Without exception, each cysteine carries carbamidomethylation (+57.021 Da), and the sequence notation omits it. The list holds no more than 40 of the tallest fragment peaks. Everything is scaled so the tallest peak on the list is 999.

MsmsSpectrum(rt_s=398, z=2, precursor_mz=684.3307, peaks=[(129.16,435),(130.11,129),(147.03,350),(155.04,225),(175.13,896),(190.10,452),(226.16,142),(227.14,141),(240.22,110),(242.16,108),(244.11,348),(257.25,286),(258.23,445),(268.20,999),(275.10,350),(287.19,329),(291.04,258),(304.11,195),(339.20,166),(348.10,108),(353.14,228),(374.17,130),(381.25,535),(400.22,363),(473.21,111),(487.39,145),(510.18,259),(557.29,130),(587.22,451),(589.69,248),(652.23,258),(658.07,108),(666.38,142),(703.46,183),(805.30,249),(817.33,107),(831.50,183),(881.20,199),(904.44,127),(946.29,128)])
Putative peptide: (ac)-M(ox)TMDKSELVQK
Match probability: 0.99
Molecular formula: C56H98N14O21S2 | Theoretical neutral mass: 1366.6472 Da | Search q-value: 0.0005
Labelled peaks: {"y1-H2O": 129.16, "y1": 147.03, "b1": 190.10, "y2-H2O": 257.25, "y2": 275.10, "b2": 291.04, "y3": 374.17, "y4": 487.39, "y10 2+": 589.69, "y6": 703.46, "y7": 831.50, "b7": 881.20, "y8": 946.29}

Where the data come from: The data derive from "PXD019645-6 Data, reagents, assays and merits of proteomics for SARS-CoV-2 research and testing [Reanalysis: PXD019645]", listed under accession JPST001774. The proteins were cleaved with trypsin. The measurements were made on Orbitrap Fusion Lumos. MS2 resolution: low (0.5 m/z tolerance).